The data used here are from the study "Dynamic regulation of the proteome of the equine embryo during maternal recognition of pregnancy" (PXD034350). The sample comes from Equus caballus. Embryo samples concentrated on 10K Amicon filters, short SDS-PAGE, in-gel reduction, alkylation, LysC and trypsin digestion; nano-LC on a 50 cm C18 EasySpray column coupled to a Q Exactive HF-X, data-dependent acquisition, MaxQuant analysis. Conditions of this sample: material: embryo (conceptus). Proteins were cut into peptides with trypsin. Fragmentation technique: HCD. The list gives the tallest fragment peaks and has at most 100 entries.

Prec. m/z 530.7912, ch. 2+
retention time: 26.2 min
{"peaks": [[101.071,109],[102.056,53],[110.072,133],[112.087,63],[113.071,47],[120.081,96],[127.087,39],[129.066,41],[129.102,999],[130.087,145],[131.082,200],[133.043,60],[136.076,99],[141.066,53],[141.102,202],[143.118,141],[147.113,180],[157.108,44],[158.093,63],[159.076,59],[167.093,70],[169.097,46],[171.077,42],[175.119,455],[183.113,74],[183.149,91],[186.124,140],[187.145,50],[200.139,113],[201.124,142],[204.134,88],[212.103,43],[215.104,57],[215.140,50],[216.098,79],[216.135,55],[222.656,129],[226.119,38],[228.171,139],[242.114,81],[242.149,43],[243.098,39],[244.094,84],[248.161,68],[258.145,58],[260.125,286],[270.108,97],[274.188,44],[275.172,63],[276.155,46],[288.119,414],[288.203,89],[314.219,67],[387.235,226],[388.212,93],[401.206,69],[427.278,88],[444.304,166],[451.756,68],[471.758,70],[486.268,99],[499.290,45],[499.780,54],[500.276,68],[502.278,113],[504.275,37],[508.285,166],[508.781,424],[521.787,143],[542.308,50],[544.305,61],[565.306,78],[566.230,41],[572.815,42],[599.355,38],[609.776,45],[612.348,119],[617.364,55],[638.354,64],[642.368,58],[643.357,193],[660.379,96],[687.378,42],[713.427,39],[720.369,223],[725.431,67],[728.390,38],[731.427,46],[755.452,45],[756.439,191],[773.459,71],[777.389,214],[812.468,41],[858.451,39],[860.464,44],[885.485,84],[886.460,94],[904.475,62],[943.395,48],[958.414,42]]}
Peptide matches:
- [+57.0215]-TEITDLRR - high, 85%
- something else - very low, 15%
Error: +0.5 ppm | Intensity explained: 33% | Cleavages seen: 5 of 7 | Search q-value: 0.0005 | Source protein: Keratin, type I cytoskeletal 19 (A0A3Q2L5E0) | Residues: 294-301 | Precursor neutral mass: 1059.568 Da
Annotated peaks:
102.056 imm(E)
112.087 imm(R-NH3)
131.082 a1
157.108 y1-H2O
158.093 y1-NH3
159.076 b1
175.119 y1
260.125 a2
270.108 b2-H2O
288.119 b2
387.235 y6^2
401.206 b3
427.278 y3-NH3
444.304 y3
451.756 y7^2
486.268 internal TDLR
521.787 p-H2O^2
542.308 y4-NH3
642.368 y5-H2O
643.357 y5-NH3
660.379 y5
755.452 y6-H2O
756.439 y6-NH3
773.459 y6
885.485 y7-NH3
886.460 b7